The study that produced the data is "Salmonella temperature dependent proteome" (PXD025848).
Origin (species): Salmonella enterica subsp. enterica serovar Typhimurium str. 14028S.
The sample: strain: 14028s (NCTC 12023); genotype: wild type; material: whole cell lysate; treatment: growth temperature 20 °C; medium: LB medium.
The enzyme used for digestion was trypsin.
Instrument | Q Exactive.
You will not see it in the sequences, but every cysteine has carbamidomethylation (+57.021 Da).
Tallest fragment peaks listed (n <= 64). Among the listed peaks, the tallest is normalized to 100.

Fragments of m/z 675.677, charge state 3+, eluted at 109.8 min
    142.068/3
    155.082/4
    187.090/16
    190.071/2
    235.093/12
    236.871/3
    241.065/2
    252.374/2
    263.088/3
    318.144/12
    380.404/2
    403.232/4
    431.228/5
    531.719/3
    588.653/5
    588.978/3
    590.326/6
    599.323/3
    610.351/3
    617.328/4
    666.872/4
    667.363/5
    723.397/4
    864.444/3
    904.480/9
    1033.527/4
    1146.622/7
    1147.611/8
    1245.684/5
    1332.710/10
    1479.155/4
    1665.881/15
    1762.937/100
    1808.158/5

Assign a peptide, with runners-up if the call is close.
MMPGYLSVLESNLTARDK
Conf.: 99%

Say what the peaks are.
- y5, 590.326
- y8 +SNL, 904.480
- y9 +E, 1033.527
- y10 +L, 1146.622
- y11 +V, 1245.684
- y12 +S, 1332.710
- y13^2 +L, 723.397
- y15 +GY, 1665.881
- y16 +P, 1762.937
- b2 +MM, 263.088
- a2, 235.093
- int. PG, 155.082
- int. PGY, 318.144
- int. PGYL, 431.228
- int. PGYLSV, 617.328

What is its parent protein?
Aerobic respiration control sensor protein (arcB, A0A0F6B7B5, Salmonella typhimurium), residues 692 to 709 (not unique: other genes encoding it, 5).